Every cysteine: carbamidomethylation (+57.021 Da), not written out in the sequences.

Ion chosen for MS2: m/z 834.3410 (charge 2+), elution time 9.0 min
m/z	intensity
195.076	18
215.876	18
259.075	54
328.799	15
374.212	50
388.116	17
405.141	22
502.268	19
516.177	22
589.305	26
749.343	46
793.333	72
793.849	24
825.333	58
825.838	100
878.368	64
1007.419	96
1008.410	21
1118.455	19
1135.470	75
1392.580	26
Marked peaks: y3+ +AQR 374.212, y4+ +Q 502.268, y5+ +S 589.305, y6+ +C 749.343, y7+ +E 878.368, y8+ +E 1007.419, y9+ +Q 1135.470, y11+ +EQ 1392.580, b3+ +QM[+15.9949]E 405.141, y9-NH3+ 1118.455, b2-NH3+ 259.075, b3-NH3+ 388.116, b4-NH3+ 516.177, prec-H2O++ 825.333, prec-NH3++ 825.838
Top candidate: QM[+15.9949]EQQEECSQAQR
Reliability: 0.99
Modifications: oxidation on M2
Chemical formula: C62H102N22O28S2
Share of listed intensity explained: 81%
Observed mass: 1666.667 Da
Stretches of unproven order: Q1-M2, A11-R13

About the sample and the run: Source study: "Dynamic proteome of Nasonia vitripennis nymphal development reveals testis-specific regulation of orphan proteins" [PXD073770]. The sample under study is from Nasonia vitripennis. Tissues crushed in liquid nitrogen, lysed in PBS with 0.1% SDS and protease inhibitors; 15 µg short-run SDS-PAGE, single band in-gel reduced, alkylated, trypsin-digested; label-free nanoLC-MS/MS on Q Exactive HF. The proteins were cleaved with trypsin. The peptides were measured on Q Exactive HF.